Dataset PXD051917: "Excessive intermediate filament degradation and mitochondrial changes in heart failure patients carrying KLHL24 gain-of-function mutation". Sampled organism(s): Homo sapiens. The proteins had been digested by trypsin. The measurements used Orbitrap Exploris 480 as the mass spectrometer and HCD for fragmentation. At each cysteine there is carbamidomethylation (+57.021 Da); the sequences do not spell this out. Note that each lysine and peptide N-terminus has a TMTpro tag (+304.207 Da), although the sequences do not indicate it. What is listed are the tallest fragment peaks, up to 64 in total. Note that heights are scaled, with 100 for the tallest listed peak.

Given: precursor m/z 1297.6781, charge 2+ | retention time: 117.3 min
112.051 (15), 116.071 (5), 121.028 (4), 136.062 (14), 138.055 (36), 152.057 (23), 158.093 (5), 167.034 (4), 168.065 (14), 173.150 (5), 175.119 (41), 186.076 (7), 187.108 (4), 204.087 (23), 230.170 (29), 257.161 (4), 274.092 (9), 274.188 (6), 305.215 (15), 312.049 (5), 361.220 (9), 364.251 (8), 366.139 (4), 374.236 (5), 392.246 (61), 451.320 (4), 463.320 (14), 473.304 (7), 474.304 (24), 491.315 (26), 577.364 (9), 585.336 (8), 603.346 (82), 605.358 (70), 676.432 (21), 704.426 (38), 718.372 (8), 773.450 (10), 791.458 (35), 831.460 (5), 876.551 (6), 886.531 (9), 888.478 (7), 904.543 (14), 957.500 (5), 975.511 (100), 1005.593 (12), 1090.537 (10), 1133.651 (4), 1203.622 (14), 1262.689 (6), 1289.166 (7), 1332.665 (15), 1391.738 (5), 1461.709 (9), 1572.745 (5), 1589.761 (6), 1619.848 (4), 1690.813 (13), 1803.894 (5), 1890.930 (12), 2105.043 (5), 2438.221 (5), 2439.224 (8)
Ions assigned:
  975.511 y9
  603.346 y5
  605.358 b3
  392.246 b1
  175.119 y1
  704.426 b4
  791.458 b5
  491.315 b2
  474.304 y4
  676.432 a4
  1332.665 y12
  305.215 tag ion
  463.320 a2
  1203.622 y11
  904.543 b6
  1690.813 y15
  1890.930 y17
  1005.593 b7
  1090.537 y10
  773.450 b5-H2O
  886.531 b6-H2O
  577.364 a3
  1461.709 y13
  361.220 y3
  364.251 a1
  718.372 y6
  585.336 y5-H2O
  473.304 b2-H2O
  1289.166 p-NH3++
  888.478 y8
  876.551 a6
  1262.689 b9
  1589.761 y14
  274.188 y2
  957.500 y9-H2O
  1803.894 y16
  158.093 y1-NH3
  1391.738 b10
  1572.745 y14-NH3
  831.460 y7
  1133.651 b8
  257.161 y2-NH3
  187.108 int VS
  1619.848 b12
Peptide candidates:
1. SVNVSLTQEELDSGLDELSVR, 0.99
PTMs: only the fixed ones; Molecular formula: C103[13C]7H185N27[15N]2O42; Precursor error: +0.3 ppm; Bonds covered: 20 of 20; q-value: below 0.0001; Protein match: PALM2-AKAP2 fusion protein (PALM2AKAP2, Q9Y2D5)